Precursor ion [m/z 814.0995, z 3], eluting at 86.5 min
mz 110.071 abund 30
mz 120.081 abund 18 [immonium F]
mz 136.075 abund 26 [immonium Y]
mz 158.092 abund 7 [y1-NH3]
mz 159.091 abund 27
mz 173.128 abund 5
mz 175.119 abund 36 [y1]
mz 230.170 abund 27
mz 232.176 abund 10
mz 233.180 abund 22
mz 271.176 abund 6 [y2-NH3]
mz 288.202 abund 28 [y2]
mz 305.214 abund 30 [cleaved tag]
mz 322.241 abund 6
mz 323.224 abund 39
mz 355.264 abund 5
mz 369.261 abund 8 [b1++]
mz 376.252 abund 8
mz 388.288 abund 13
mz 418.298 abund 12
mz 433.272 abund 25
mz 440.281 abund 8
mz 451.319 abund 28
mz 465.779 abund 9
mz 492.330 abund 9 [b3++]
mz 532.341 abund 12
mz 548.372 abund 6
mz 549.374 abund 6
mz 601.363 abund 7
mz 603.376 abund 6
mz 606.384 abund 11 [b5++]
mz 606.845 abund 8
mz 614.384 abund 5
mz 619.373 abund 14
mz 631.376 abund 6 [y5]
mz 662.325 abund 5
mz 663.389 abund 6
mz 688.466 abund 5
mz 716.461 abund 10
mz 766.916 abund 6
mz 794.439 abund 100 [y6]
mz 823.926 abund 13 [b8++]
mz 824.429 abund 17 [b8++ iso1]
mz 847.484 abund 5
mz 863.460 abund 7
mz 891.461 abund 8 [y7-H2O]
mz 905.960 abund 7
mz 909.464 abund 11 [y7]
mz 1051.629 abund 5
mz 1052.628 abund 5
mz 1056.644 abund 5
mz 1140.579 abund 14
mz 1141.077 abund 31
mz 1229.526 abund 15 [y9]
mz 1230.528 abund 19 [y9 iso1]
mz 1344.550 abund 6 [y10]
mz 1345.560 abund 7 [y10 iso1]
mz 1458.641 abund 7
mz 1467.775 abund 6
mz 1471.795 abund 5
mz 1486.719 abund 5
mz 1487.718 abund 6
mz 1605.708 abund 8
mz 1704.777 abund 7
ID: (+304.21)-K(+304.21)VFLDC(+57.02)C(+57.02)N(+0.98)YITELR, 99%
PTMs: a TMTpro tag on the N-terminus, a TMTpro tag on K1, carbamidomethylation on C6, carbamidomethylation on C7 and deamidation on N8 | Formula: C96[13C]14H176N22[15N]4O31S2 | Mass error: -0.8 ppm | Matched intensity: 44% | Backbone bonds with an ion: 9 of 13 | Precursor neutral mass: 2439.277 Da | Order not shown by the fragments: V2-F3, I10-E12

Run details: Source species: Homo sapiens. Digest: trypsin. Run on Orbitrap Exploris 480, fragmented with HCD.